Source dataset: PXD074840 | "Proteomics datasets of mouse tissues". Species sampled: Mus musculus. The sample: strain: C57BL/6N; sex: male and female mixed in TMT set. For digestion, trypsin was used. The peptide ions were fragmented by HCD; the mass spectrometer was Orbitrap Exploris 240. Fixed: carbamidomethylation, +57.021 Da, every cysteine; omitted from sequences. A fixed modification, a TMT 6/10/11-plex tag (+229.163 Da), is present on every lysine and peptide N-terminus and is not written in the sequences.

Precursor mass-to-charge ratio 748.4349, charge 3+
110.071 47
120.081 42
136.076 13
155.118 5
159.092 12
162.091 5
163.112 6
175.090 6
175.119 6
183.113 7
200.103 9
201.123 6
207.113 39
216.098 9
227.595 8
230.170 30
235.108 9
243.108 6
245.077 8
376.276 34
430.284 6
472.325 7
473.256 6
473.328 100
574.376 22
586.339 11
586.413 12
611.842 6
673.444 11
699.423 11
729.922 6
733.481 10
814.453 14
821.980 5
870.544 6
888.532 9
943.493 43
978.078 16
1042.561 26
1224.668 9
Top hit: NEILDEVISLSQVTPK
ID confidence: 99%
Modifications: only the fixed ones | Molecular formula: C94[13C]8H173N21[15N]2O32 | Calculated monoisotopic mass: 2242.2826 Da | Matched intensity: 55% | Neutral mass: 2242.283 Da | Residues the ladder does not order: N1-E2, I8-L10, S11-Q12
Assignments:
110.071 47 unassigned
120.081 42 unassigned
136.076 13 unassigned
155.118 5 unassigned
159.092 12 unassigned
162.091 5 unassigned
163.112 6 unassigned
175.090 6 unassigned
175.119 6 unassigned
183.113 7 internal IS-18
200.103 9 unassigned
201.123 6 internal IS
207.113 39 unassigned
216.098 9 internal SQ
227.595 8 unassigned
230.170 30 whole tag
235.108 9 unassigned
243.108 6 unassigned
245.077 8 internal DE
376.276 34 y1
430.284 6 unassigned
472.325 7 unassigned
473.256 6 b2
473.328 100 y2
574.376 22 y3
586.339 11 b3
586.413 12 unassigned
611.842 6 unassigned
673.444 11 y4
699.423 11 b4
729.922 6 unassigned
733.481 10 unassigned
814.453 14 b5
821.980 5 unassigned
870.544 6 unassigned
888.532 9 y6
943.493 43 b6
978.078 16 unassigned
1042.561 26 b7
1224.668 9 b9-18